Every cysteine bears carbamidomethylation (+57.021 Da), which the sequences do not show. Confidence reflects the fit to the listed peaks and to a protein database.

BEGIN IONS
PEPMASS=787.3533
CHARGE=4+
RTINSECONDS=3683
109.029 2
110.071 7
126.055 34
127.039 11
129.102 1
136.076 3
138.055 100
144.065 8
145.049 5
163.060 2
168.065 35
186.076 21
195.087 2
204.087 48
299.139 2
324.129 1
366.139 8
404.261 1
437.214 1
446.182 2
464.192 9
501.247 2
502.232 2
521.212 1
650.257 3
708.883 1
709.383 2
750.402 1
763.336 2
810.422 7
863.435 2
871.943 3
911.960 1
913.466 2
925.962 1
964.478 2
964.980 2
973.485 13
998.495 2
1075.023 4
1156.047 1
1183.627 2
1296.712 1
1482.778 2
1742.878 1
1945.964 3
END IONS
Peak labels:
  404.261 y3 +TRK
  708.883 y12^2
  464.192 b3 +YYH
  521.212 b4 +G
  650.257 b5 +E
  763.336 b6 +L
  129.102 y1-H2O
  446.182 b3-H2O
  299.139 a2
  138.055 HexNAc fragment oxonium
  144.065 HexNAc fragment oxonium
  168.065 HexNAc-2H2O oxonium
  186.076 HexNAc-H2O oxonium
  204.087 HexNAc oxonium
  366.139 HexHexNAc oxonium
  871.943 Y0^2
  973.485 Y1^2
  1075.023 Y2^2
  1156.047 Y3^2
  1742.878 Y0
  1945.964 Y1
  195.087 int HG
  324.129 int HGE
  437.214 int HGEL
  110.071 Imm-H
  136.076 Imm-Y
  709.383 y12^2 isotope
Peptide matches: {"YYHGELSYLNVTRK with an N-glycan of about 1404 Da, composition not settled": 0.90}
Precursor neutral mass: 3145.384 Da

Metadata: Species of origin: Mus musculus. Experimental condition: material: spleen. Proteins were digested with trypsin. Recorded on LTQ Orbitrap Velos.